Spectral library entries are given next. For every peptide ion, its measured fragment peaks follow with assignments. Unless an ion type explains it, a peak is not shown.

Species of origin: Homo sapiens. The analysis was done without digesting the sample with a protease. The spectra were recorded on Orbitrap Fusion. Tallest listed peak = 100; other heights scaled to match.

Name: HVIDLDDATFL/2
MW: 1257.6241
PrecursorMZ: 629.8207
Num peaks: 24
110.071 7 H immonium
120.081 48 F immonium
132.102 4 y1
209.139 11 a2
221.128 3 internal TF-CO
229.118 2 internal ID
237.134 14 b2
249.123 4 internal TF
279.170 27 y2
332.208 7 b3-H2O
350.219 5 b3
380.218 3 y3
459.172 3 internal DLDD
465.245 5 b4
490.738 6 b9(2+)
564.274 6 b10(2+)
578.329 7 b5
693.357 8 b6
808.385 17 b7
879.422 22 b8
962.457 70 b9-H2O
980.469 70 b9
1109.531 100 b10-H2O
1127.539 6 b10
Match probability: 99%

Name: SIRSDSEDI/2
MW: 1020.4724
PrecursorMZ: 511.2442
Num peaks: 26
84.043 2 E-H2O immonium
86.096 26 L/I immonium
88.039 2 D immonium
102.055 4 E immonium
132.102 16 y1
173.128 12 a2
189.087 2 internal SE-CO
199.071 2 internal SE-H2O
201.123 9 b2
217.081 1 internal SE
229.118 2 y2-H2O
247.129 12 y2
357.224 3 b3
436.691 2 b8-H2O(2+)
559.283 14 b5
618.321 2 a6
628.306 3 b6-H2O
646.316 8 b6
747.364 13 a7
757.348 2 b7-H2O
775.359 39 b7
803.355 1 y7-H2O
821.364 7 y7
872.376 5 b8-H2O
890.385 100 b8
1021.481 96 parent
Match probability: 99%

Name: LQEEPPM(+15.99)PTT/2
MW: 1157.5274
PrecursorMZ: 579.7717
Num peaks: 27
86.096 11 L/I immonium
171.113 10 internal PT-CO
181.097 3 internal PT-H2O
199.107 11 internal PT
221.114 3 y2
225.123 5 b2-NH3
242.150 17 b2
245.095 5 internal PM(+15.99)
258.109 3 internal QE
259.093 3 internal EE
300.155 3 y3-H2O
318.166 57 y3
342.148 12 internal PPM(+15.99)
356.146 3 internal EEP
371.192 9 b3
500.235 55 b4
562.258 8 y5
595.309 17 y6-CH4SO
597.289 7 b5
641.297 6 y6-H2O
659.307 100 y6
777.379 6 b7-CH4SO
788.348 3 y7
823.365 3 b7-H2O
841.376 84 b7
917.395 3 y8
1039.478 14 b9
Match probability: 99%

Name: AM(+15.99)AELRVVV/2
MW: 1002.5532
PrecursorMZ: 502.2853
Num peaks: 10
86.096 16 L/I immonium
155.081 4 b2-CH4SO
219.080 9 b2
585.408 10 y5
714.450 8 y6
785.487 43 y7
787.412 13 b7
858.486 6 a8
886.481 28 b8
1003.561 100 parent
Match probability: 99%

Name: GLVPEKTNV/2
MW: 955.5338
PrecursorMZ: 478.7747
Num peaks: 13
84.044 2 E-H2O immonium
84.080 4 K-NH3 immonium
86.096 11 L/I immonium
118.086 5 y1
143.117 13 a2
171.113 13 b2
227.103 3 internal PE
270.181 13 b3
355.197 5 internal PEK
461.272 3 y4
670.343 3 y6-NH3
687.367 100 y6
786.431 11 y7
Match probability: 99%